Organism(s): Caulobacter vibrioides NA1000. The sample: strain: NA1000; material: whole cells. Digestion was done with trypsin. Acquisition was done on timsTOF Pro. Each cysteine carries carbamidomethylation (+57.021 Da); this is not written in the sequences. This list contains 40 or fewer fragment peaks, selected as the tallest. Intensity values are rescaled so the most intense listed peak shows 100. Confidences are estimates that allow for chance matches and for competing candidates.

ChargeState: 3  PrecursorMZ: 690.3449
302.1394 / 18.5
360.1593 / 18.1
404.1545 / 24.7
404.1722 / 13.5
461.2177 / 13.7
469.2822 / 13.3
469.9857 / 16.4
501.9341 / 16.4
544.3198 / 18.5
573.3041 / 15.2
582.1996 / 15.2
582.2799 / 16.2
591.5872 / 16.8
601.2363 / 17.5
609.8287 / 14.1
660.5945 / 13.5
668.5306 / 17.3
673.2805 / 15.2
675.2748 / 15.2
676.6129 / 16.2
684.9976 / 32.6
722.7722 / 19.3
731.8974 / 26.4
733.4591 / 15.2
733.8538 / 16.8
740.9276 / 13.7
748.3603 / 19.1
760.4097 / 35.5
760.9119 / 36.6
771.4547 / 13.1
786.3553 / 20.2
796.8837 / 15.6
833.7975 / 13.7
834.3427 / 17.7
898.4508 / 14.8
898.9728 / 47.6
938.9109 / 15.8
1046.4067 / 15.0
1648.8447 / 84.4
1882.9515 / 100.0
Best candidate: WSFEGPFGKFDQVQLQR [almost certain]
Modified residues: none
Molecular formula: C97H137N25O26
Error: -1.8 ppm
Backbone bonds with an ion: 8 of 16
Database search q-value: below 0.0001
Protein: Cytochrome c1 (CCNA_00507, A0A0H3C704)
Location: 34-50
Protein's organism: Caulobacter vibrioides
Fragment annotation:
302.1394 / 18.5 (unassigned)
360.1593 / 18.1 (unassigned)
404.1545 / 24.7 (unassigned)
404.1722 / 13.5 (unassigned)
461.2177 / 13.7 (unassigned)
469.2822 / 13.3 (unassigned)
469.9857 / 16.4 (unassigned)
501.9341 / 16.4 (unassigned)
544.3198 / 18.5 (y4)
573.3041 / 15.2 (unassigned)
582.1996 / 15.2 (unassigned)
582.2799 / 16.2 (unassigned)
591.5872 / 16.8 (unassigned)
601.2363 / 17.5 (unassigned)
609.8287 / 14.1 (y10^2)
660.5945 / 13.5 (unassigned)
668.5306 / 17.3 (unassigned)
673.2805 / 15.2 (unassigned)
675.2748 / 15.2 (unassigned)
676.6129 / 16.2 (unassigned)
684.9976 / 32.6 (unassigned)
722.7722 / 19.3 (unassigned)
731.8974 / 26.4 (y12^2)
733.4591 / 15.2 (unassigned)
733.8538 / 16.8 (unassigned)
740.9276 / 13.7 (unassigned)
748.3603 / 19.1 (unassigned)
760.4097 / 35.5 (y13^2)
760.9119 / 36.6 (y13^2 iso1)
771.4547 / 13.1 (y6)
786.3553 / 20.2 (unassigned)
796.8837 / 15.6 (unassigned)
833.7975 / 13.7 (unassigned)
834.3427 / 17.7 (unassigned)
898.4508 / 14.8 (y15^2)
898.9728 / 47.6 (unassigned)
938.9109 / 15.8 (unassigned)
1046.4067 / 15.0 (unassigned)
1648.8447 / 84.4 (y14)
1882.9515 / 100.0 (y16)